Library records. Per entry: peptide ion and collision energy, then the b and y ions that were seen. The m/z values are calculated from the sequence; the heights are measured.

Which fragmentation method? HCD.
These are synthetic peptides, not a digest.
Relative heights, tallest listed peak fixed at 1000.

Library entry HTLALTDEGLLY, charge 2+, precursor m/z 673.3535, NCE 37
182.08,495 = y1
239.11,284 = b2
295.17,424 = y2
352.20,101 = b3
423.24,418 = b4
536.32,419 = b5
637.37,189 = b6
752.39,450 = b7
881.44,117 = b8
938.46,1000 = b9
1051.54,258 = b10

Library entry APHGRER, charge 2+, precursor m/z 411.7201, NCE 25
169.10,68 = b2
175.12,365 = y1
259.15,14 = y4^2
304.16,15 = y2
306.16,64 = b3
327.68,1000 = y5^2
376.20,461 = y6^2
517.28,153 = y4
519.28,21 = b5
648.32,176 = b6
654.34,111 = y5

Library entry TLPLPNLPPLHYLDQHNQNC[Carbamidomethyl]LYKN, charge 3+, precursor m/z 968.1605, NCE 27
215.14,264 = b2
261.16,72 = y2
312.19,298 = b3
424.22,25 = y3
425.28,83 = b4
659.80,76 = y10^2
1028.99,36 = y16^2
1053.48,28 = y8
1077.51,759 = y17^2
1134.05,91 = y18^2
1191.08,31 = y19^2
1239.60,1000 = y20^2
1296.14,32 = y21^2
1318.60,33 = y10
1344.67,208 = y22^2